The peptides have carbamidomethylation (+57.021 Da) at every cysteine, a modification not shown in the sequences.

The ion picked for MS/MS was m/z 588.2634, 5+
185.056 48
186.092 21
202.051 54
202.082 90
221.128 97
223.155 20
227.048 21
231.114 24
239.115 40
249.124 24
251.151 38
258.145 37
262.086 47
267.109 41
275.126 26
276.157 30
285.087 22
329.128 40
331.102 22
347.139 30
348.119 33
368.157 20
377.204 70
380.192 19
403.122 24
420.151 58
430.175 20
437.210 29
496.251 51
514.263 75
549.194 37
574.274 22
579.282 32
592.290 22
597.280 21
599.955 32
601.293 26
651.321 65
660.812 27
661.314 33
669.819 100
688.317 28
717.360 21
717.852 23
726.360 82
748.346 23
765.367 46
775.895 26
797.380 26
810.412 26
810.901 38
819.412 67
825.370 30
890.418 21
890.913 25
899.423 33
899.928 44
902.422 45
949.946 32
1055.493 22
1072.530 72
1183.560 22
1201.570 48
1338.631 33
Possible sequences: {"SNW(diox)EAGNTFTCSVLHEGLHNHHTEK": 0.90}
Modifications: dioxidation on W3
Molecular formula: C124H181N39O43S
Theoretical neutral mass: 2936.2896 Da
Bonds covered: 17 of 24
Observed mass: 2936.281 Da
Stretches of unproven order: S1-N2, A5-F9, G17-L18, E24-K25
Interpreted peaks: 669.819 (y11 2+); 202.082 (b2); 726.360 (y12 2+); 514.263 (y4); 1072.530 (y9); 377.204 (y3); 819.412 (y14 2+); 651.321 (y5); 420.151 (b3); 496.251 (y4-H2O); 185.056 (b2-NH3); 1201.570 (y10); 262.086 (TC internal); 765.367 (y6); 902.422 (y7); 899.928 (y15 2+ M+1); 267.109 (HE internal); 239.115 (HT internal); 329.128 (CSV-H2O internal); 251.151 (LH internal); 810.901 (y14-NH3 2+); 549.194 (b4); 258.145 (y2-H2O); 1338.631 (y11); 899.423 (y15 2+); 348.119 (W(diox)E internal); 661.314 (y11-H2O 2+ M+1); 949.946 (y16 2+); 599.955 (y15 3+); 347.139 (CSV internal); 276.157 (y2); 660.812 (y11-H2O 2+); 275.126 (HH internal); 775.895 (y13 2+); 810.412 (y14-H2O 2+); 601.293 (y10 2+); 890.913 (y15-NH3 2+); 403.122 (b3-NH3); 249.124 (y4-NH3 2+); 717.852 (y12-NH3 2+); 1183.560 (y10-H2O); 592.290 (y10-H2O 2+); 1055.493 (y9-NH3); 717.360 (y12-H2O 2+); 890.418 (y15-H2O 2+); 368.157 (HTE internal); 223.155 (LH-CO internal); 380.192 (LHE internal)

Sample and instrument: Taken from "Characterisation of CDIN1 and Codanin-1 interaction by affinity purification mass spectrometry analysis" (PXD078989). The sample originates from Homo sapiens. The study asks which proteins interact with endogenous CDIN1, a protein mutated in congenital dyserythropoietic anaemia type I, in an erythroid cell line. It also characterises the CDIN1–Codanin-1 complex as an RNA nuclease. Affinity purification mass spectrometry used HUDEP-2 cells with endogenously 3xFLAG-tagged CDIN1, compared against untagged wild-type cells. FLAG-M2 magnetic bead immunoprecipitation; on-bead urea denaturation, TCEP reduction, chloroacetamide alkylation, LysC/trypsin digestion, C18 stage tip cleanup (SP3 for detergent-containing samples); LC-MS/MS on Q Exactive. Proteolysis: trypsin. Instrument used: Q Exactive. Fragmentation used: HCD.